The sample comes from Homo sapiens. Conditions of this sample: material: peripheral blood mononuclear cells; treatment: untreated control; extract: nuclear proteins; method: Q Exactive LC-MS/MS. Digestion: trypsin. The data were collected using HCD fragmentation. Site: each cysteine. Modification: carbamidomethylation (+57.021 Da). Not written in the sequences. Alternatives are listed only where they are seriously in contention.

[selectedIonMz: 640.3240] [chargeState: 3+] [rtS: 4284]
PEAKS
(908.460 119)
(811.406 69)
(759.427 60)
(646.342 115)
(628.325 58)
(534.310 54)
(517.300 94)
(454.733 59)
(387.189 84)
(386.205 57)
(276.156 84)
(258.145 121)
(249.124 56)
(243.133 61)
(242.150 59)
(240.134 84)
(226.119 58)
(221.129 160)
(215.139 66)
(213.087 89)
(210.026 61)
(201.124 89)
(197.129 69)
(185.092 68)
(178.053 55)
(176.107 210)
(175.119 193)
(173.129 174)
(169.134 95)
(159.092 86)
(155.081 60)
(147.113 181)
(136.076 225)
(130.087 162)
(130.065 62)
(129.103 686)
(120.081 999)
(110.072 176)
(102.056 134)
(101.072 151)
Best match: FTKDRYDSFIELQEK
Match confidence: almost certain
Modifications: none
Elemental formula: C87H131N21O28
Calculated mass: 1917.9472 Da
Precursor error: +1.5 ppm
Organism: Homo sapiens
Peaks accounted for: 147.11 is y1+, 276.16 is y2+, 517.30 is y4+, 646.34 is y5+, 759.43 is y6+, 249.12 is b2+, 811.41 is b6+, 129.10 is y1-H2O+, 130.09 is y1-NH3+, 258.15 is y2-H2O+, 386.21 is y3-H2O+, 387.19 is y3-NH3+, 628.33 is y5-H2O+, 221.13 is a2+, 215.14 is int(IE-CO), 242.15 is int(LQ), 243.13 is int(IE), 101.07 is imm. Q, 102.06 is imm. E, 120.08 is imm. F, 136.08 is imm. Y